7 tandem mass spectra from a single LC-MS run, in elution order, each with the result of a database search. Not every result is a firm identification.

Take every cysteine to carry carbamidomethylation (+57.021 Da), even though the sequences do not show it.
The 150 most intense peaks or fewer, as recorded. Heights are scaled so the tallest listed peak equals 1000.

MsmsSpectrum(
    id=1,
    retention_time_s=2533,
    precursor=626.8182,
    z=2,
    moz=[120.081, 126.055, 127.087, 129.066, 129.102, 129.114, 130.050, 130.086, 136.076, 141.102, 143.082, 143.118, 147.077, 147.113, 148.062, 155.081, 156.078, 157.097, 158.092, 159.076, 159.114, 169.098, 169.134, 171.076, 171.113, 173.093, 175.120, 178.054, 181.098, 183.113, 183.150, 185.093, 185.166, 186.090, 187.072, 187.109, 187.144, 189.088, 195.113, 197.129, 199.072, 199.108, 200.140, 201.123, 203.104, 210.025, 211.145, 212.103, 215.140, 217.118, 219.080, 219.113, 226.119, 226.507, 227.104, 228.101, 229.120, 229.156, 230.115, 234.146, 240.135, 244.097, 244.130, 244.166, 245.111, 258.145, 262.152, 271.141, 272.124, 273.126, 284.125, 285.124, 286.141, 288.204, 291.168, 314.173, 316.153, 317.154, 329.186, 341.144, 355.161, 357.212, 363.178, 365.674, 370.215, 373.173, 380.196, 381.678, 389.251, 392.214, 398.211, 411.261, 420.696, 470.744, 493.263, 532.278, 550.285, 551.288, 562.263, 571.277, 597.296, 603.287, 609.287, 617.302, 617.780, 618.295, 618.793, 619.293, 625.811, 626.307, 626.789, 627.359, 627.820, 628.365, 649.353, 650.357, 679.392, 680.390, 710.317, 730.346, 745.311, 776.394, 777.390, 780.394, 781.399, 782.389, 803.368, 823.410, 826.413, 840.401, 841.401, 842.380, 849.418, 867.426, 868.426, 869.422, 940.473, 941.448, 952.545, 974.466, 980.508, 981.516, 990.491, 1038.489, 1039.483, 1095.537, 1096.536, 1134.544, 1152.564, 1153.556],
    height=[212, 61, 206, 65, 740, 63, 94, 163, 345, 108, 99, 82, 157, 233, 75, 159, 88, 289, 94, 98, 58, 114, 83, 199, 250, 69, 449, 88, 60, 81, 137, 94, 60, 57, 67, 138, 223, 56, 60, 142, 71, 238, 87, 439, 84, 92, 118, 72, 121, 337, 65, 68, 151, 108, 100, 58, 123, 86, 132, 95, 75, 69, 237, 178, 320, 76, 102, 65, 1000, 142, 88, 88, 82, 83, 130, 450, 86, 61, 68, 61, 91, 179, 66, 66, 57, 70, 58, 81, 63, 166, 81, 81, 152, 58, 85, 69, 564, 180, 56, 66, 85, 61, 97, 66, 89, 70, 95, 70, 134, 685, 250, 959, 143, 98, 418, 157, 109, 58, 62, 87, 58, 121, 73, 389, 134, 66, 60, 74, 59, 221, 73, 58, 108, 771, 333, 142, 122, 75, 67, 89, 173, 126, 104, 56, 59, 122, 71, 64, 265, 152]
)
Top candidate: VGDLSMVGTTGSK as its M+1 isotope
Posterior probability: 99%
Labelled peaks: 147.113 (y_1 +K) | 234.146 (y_2 +S) | 291.168 (y_3 +G) | 392.214 (y_4 +T) | 493.263 (y_5 +T) | 550.285 (y_6 +G) | 649.353 (y_7 +V) | 780.394 (y_8 +M) | 867.426 (y_9 +S) | 980.508 (y_10 +L) | 1095.537 (y_11 +D) | 1152.564 (y_12 +G) | 157.097 (b_2 +VG) | 272.124 (b_3 +D) | 603.287 (b_6 +LSM) | 130.086 (y_1-NH3) | 217.118 (y_2-NH3) | 532.278 (y_6-H2O) | 849.418 (y_9-H2O) | 1134.544 (y_12-H2O) | 129.102 (a_2) | 244.130 (a_3) | 240.135 (VGT-H2O internal) | 258.145 (VGT internal) | 286.141 (GDL internal) | 316.153 (DLS internal) | 373.173 (GDLS internal) | 273.126 (b_3 M+1) | 551.288 (y_6 M+1) | 650.357 (y_7 M+1) | 781.399 (y_8 M+1) | 868.426 (y_9 M+1) | 869.422 (y_9 M+2) | 981.516 (y_10 M+1) | 1096.536 (y_11 M+1)

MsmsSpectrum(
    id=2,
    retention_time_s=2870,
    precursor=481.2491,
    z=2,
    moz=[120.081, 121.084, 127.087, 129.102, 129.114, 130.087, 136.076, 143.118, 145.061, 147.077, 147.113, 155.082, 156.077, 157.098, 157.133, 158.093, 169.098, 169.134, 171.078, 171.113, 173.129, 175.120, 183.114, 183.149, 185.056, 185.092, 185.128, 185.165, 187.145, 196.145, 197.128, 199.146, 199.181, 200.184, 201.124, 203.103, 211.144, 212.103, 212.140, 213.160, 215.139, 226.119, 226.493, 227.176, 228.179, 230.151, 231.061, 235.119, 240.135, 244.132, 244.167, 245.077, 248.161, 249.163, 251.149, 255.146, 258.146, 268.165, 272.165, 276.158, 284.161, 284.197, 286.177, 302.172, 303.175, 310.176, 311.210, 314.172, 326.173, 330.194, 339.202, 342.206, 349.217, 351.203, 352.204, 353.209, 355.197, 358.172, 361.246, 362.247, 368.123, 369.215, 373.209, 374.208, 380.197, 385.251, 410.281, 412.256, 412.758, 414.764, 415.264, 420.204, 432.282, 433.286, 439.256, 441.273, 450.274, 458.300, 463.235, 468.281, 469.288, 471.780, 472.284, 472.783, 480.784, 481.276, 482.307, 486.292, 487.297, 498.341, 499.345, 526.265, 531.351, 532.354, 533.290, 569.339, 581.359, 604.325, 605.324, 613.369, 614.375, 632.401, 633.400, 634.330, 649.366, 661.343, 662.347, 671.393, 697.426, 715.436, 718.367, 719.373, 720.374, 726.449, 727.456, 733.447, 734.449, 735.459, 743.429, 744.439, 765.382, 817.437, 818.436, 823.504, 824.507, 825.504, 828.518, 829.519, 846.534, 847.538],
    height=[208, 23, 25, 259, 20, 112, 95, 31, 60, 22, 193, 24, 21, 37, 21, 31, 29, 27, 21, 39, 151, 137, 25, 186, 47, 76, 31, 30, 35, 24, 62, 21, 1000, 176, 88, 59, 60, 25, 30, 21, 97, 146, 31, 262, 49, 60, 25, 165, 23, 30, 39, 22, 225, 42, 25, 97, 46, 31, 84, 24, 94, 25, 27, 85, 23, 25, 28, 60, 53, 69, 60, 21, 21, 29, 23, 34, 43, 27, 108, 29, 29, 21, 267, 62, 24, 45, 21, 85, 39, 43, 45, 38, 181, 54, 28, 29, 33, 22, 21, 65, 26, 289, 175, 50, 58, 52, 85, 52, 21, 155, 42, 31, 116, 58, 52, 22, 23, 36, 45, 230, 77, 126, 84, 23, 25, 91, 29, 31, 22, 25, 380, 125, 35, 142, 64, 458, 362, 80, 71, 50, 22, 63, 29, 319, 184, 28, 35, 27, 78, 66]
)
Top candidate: [Carbamyl]-TVGGAINMR
Posterior probability: 40%
Close rivals: anything else, 60%
Labelled peaks: 175.120 (y_1 +R) | 420.204 (y_3 +NM) | 533.290 (y_4 +I) | 604.325 (y_5 +A) | 661.343 (y_6 +G) | 718.367 (y_7 +G) | 817.437 (y_8 +V) | 145.061 (b_1 +[Carbamyl]-T) | 244.132 (b_2 +V) | 358.172 (b_4 +GG) | 158.093 (y_1-NH3) | 226.119 (b_2-H2O) | 129.114 (immonium R) | 662.347 (y_6 M+1) | 719.373 (y_7 M+1) | 720.374 (y_7 M+2) | 818.436 (y_8 M+1)

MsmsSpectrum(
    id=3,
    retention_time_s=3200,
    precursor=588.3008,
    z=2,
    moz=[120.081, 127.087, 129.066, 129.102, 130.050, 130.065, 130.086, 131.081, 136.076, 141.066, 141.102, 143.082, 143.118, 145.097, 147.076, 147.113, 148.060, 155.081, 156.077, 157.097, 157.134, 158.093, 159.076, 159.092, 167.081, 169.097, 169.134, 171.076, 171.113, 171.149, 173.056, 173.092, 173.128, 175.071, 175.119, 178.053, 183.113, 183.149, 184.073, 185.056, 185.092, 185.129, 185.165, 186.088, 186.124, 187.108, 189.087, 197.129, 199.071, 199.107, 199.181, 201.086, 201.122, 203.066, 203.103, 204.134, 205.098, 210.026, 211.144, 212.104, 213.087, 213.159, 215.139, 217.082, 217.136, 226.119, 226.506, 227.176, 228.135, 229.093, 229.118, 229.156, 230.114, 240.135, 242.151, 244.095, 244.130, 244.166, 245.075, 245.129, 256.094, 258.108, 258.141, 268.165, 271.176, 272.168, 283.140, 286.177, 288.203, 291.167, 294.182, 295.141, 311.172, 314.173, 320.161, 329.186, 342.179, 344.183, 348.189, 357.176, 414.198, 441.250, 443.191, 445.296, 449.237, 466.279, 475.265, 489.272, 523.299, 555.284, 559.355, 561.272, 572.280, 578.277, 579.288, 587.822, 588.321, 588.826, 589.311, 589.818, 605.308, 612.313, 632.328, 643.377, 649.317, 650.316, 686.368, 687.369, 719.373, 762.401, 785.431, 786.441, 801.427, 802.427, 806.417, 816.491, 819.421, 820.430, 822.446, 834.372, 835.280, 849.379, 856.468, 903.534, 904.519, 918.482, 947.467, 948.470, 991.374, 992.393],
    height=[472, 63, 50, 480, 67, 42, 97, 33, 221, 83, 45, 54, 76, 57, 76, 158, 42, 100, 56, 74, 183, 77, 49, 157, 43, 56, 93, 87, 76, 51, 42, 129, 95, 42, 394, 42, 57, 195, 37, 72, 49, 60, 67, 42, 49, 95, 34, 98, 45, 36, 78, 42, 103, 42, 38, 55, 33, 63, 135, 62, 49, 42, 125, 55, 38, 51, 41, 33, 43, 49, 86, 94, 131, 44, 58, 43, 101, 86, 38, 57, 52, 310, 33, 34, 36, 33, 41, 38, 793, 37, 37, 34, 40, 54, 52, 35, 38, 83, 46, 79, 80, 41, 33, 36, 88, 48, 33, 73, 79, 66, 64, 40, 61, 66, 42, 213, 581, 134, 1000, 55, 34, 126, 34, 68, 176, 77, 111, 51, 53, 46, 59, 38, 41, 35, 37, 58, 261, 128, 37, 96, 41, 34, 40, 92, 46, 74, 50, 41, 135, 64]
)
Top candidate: [Carbamyl]-DVVGIAETGSGK
Posterior probability: 85%
Close rivals: anything else, 15%
Labelled peaks: 147.113 (y_1 +K) | 204.134 (y_2 +G) | 291.167 (y_3 +S) | 348.189 (y_4 +G) | 449.237 (y_5 +T) | 578.277 (y_6 +E) | 649.317 (y_7 +A) | 762.401 (y_8 +I) | 819.421 (y_9 +G) | 918.482 (y_10 +V) | 258.108 (b_2 +[Carbamyl]-DV) | 357.176 (b_3 +V) | 414.198 (b_4 +G) | 129.102 (y_1-H2O) | 130.086 (y_1-NH3) | 186.124 (y_2-H2O) | 187.108 (y_2-NH3) | 230.114 (a_2) | 329.186 (a_3) | 579.288 (precursor-H2O^2) | 650.316 (y_7 M+1) | 820.430 (y_9 M+1)

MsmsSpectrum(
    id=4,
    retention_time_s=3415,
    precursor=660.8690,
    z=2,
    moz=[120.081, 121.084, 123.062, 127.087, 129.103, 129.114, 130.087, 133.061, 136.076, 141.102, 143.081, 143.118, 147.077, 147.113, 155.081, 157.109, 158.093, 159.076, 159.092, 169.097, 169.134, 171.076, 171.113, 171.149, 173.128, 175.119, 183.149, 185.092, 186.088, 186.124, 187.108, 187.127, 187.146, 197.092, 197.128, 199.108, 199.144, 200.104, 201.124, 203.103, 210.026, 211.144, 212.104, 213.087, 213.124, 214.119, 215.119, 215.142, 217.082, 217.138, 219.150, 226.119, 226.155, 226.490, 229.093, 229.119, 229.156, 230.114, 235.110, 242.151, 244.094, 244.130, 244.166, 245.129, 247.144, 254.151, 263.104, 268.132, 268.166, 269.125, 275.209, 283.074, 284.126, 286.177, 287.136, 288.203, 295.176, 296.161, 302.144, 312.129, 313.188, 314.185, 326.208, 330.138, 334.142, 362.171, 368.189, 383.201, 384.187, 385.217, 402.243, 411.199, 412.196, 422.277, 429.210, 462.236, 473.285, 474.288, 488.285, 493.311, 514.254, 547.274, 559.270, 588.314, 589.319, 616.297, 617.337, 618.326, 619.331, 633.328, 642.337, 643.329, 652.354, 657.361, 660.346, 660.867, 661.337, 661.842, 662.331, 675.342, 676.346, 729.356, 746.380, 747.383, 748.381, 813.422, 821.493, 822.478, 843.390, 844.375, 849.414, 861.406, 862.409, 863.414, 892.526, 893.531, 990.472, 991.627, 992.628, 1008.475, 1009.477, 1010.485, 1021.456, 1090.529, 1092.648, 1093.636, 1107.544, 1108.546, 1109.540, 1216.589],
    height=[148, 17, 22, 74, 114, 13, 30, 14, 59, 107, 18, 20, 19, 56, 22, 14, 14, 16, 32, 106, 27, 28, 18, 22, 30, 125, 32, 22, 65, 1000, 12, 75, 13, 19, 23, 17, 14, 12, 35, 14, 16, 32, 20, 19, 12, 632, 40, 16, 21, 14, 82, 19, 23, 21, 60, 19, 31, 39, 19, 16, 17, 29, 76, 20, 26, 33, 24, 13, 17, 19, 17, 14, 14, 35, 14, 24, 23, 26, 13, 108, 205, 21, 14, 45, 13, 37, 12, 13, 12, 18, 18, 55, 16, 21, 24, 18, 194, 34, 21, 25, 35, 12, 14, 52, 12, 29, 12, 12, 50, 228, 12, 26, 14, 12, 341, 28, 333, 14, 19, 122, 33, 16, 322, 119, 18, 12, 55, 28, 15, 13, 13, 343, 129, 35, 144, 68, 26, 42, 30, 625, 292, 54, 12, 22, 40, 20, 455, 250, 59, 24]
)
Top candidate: [Carbamyl]-GQTVASLQAFKK
Posterior probability: 35%
Close rivals: anything else, 65%
Labelled peaks: 147.113 (y_1 +K) | 275.209 (y_2 +K) | 422.277 (y_3 +F) | 493.311 (y_4 +A) | 821.493 (y_7 +SLQ) | 892.526 (y_8 +A) | 1092.648 (y_10 +TV) | 229.093 (b_2 +[Carbamyl]-GQ) | 330.138 (b_3 +T) | 429.210 (b_4 +V) | 129.103 (y_1-H2O) | 130.087 (y_1-NH3) | 402.243 (y_7-H2O^2) | 312.129 (b_3-H2O) | 411.199 (b_4-H2O) | 302.144 (a_3) | 652.354 (precursor-NH3^2) | 660.867 (precursor^2) | 120.081 (immonium F) | 121.084 (immonium F M+1) | 893.531 (y_8 M+1)

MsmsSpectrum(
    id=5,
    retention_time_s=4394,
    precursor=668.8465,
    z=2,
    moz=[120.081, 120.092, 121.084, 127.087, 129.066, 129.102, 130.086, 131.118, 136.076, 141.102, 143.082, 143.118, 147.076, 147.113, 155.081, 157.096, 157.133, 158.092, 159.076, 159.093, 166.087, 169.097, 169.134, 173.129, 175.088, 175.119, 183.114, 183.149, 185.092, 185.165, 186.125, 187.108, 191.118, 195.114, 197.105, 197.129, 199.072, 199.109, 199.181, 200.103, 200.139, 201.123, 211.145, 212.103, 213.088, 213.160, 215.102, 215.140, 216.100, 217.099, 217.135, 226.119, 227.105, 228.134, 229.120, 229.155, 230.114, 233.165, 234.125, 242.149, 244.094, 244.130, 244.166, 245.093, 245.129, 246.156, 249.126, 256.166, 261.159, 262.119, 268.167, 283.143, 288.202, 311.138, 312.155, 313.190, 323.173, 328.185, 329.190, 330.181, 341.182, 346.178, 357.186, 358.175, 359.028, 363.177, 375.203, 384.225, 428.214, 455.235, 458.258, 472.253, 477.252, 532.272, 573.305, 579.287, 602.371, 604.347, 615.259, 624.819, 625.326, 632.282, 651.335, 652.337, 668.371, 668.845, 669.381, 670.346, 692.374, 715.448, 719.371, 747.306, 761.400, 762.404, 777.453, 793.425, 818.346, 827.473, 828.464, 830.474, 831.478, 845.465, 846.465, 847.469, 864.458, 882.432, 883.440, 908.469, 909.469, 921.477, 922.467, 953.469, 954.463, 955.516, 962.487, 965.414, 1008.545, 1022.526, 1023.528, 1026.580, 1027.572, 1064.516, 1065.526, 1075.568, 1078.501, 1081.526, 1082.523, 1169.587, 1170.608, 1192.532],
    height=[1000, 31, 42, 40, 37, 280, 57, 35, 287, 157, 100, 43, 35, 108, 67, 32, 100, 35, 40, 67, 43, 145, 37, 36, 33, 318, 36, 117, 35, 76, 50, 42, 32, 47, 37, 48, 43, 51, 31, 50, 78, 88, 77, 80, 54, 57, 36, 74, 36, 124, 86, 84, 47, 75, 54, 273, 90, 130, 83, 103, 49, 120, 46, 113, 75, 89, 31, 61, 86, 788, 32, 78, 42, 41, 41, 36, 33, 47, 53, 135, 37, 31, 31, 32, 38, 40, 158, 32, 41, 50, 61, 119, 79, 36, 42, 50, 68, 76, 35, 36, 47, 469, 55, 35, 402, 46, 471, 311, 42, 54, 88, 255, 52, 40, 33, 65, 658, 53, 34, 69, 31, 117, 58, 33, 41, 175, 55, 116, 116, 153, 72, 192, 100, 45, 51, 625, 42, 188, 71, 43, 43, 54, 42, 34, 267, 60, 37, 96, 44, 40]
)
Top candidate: [Carbamyl]-VLQAYDTTQVR
Posterior probability: 35%
Close rivals: anything else, 65%
Labelled peaks: 175.119 (y_1 +R) | 604.347 (y_5) | 719.371 (y_6 +D) | 882.432 (y_7 +Y) | 953.469 (y_8 +A) | 1081.526 (y_9 +Q) | 143.082 (b_1 +[Carbamyl]-V) | 256.166 (b_2 +L) | 384.225 (b_3 +Q) | 158.092 (y_1-NH3) | 668.845 (precursor^2) | 136.076 (immonium Y) | 883.440 (y_7 M+1) | 1082.523 (y_9 M+1)

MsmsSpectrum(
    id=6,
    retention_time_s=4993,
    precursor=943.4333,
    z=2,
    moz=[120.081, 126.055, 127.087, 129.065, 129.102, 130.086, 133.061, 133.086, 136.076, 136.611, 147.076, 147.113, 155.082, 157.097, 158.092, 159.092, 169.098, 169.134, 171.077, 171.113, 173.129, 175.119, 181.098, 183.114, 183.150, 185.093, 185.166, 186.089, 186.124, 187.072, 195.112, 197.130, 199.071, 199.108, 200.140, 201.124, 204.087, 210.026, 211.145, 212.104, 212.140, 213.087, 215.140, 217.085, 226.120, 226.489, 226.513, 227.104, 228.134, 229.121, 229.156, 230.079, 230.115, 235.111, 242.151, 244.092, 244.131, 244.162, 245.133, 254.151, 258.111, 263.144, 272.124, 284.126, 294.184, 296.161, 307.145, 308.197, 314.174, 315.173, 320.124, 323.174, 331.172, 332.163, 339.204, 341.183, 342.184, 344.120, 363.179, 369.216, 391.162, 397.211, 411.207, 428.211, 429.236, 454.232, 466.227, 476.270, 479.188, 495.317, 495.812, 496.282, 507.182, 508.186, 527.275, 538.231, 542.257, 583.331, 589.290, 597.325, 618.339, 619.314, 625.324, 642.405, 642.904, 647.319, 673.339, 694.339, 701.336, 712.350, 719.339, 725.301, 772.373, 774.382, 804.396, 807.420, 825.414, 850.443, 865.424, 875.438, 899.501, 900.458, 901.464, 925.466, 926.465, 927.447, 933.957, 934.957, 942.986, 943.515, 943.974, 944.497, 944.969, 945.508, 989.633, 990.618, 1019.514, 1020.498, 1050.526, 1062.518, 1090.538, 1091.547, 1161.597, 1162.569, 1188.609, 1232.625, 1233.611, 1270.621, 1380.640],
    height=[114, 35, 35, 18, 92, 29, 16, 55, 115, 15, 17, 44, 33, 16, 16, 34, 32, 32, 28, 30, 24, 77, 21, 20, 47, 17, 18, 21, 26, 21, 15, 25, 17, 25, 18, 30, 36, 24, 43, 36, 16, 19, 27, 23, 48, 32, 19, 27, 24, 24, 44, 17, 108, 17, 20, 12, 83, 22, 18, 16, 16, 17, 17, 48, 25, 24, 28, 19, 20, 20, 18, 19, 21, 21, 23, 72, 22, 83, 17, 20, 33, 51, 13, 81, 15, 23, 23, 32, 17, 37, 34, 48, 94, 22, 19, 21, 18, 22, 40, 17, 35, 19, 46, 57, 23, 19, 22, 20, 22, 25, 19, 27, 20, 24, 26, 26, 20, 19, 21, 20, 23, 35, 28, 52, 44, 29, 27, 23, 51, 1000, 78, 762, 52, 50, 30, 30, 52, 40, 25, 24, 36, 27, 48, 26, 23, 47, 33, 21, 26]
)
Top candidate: [Carbamyl]-DANYFAAAGSAADAATIDK
Posterior probability: 85%
Close rivals: anything else, 15%
Labelled peaks: 147.113 (y_1 +K) | 476.270 (y_4 +TID) | 618.339 (y_6 +AA) | 804.396 (y_8 +AD) | 875.438 (y_9 +A) | 1019.514 (y_11 +GS) | 1090.538 (y_12 +A) | 1161.597 (y_13 +A) | 1232.625 (y_14 +A) | 230.079 (b_2 +[Carbamyl]-DA) | 344.120 (b_3 +N) | 507.182 (b_4 +Y) | 725.301 (b_6 +FA) | 129.102 (y_1-H2O) | 130.086 (y_1-NH3) | 244.131 (y_2-H2O) | 479.188 (a_4) | 212.104 (SAA-H2O internal) | 230.115 (SAA internal) | 120.081 (immonium F) | 136.076 (immonium Y) | 245.133 (y_2-H2O M+1) | 508.186 (b_4 M+1) | 1091.547 (y_12 M+1)

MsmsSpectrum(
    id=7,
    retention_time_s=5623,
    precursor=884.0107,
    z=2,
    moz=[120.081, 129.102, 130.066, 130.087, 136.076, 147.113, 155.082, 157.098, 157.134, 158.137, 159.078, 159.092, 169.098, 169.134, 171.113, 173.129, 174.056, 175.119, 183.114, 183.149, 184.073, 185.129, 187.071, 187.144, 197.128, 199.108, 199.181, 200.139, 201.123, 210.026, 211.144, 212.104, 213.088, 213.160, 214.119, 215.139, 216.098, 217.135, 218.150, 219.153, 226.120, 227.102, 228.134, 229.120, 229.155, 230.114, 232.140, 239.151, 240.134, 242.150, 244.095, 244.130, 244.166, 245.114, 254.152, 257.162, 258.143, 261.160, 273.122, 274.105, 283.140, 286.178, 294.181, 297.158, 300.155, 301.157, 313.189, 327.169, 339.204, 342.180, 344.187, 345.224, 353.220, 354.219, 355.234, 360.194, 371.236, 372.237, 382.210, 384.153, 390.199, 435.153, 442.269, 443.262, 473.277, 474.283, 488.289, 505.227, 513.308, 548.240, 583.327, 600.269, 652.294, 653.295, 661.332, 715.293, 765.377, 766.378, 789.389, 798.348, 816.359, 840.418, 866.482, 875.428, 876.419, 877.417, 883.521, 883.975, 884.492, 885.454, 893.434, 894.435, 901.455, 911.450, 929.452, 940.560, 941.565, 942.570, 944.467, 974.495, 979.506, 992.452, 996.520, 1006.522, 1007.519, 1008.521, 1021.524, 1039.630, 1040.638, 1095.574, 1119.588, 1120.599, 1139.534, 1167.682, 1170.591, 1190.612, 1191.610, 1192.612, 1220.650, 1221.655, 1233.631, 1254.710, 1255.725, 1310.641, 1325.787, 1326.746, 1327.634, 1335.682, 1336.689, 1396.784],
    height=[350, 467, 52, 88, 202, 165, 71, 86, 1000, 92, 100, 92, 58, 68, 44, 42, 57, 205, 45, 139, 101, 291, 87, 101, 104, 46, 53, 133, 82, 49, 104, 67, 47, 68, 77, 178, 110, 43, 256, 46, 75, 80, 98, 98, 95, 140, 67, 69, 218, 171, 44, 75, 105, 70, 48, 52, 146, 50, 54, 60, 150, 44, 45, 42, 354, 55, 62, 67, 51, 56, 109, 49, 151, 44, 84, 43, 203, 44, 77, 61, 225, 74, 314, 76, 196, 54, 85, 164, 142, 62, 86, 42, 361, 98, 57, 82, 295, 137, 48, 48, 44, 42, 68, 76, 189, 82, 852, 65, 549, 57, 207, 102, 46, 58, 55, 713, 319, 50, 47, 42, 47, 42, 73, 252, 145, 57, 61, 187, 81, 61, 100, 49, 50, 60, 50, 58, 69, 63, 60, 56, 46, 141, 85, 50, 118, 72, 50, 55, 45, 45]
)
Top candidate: [Carbamyl]-ITLAASQVPGINTLIGR
Posterior probability: 90%
Labelled peaks: 175.119 (y_1 +R) | 232.140 (y_2 +G) | 345.224 (y_3 +I) | 940.560 (y_9) | 1039.630 (y_10 +V) | 1167.682 (y_11 +Q) | 1254.710 (y_12 +S) | 1396.784 (y_14 +AA) | 157.098 (b_1 +[Carbamyl]-I) | 258.143 (b_2 +T) | 371.236 (b_3 +L) | 442.269 (b_4 +A) | 513.308 (b_5 +A) | 240.134 (b_2-H2O) | 353.220 (b_3-H2O) | 129.102 (a_1) | 212.104 (AAS-H2O internal) | 230.114 (AAS internal) | 254.152 (VPG internal) | 286.178 (TLA internal) | 382.210 (QVPG internal) | 372.237 (b_3 M+1) | 941.565 (y_9 M+1) | 942.570 (y_9 M+2) | 1040.638 (y_10 M+1)

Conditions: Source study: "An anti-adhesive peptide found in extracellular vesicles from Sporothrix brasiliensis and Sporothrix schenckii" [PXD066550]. This one is from Sporothrix sp. Protease: trypsin. Which instrument and fragmentation? Orbitrap Exploris 480 and HCD.